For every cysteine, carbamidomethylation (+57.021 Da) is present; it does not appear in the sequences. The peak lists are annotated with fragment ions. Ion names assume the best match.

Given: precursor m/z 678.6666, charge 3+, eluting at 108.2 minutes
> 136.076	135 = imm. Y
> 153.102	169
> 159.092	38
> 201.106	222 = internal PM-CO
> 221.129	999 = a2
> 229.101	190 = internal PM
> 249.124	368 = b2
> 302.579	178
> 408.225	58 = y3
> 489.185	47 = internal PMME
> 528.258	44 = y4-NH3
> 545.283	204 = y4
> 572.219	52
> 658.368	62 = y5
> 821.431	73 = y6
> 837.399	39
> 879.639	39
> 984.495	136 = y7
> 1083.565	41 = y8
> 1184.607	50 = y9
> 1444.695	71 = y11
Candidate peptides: {"TFLPMMETVYYIHNFK": "confident, 99%"}
Molecular formula: C97H140N20O24S2
Bonds covered: 9 of 15
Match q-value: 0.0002
Source protein: DUF1995 domain-containing protein (KK1_012768, A0A151THF8)
Protein positions: 258-273
Protein's organism: Cajanus cajan

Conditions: Taxon: Cajanus cajan. Recorded for this sample: material: leaf. Enzyme: trypsin. Instrument for these spectra: Q Exactive HF.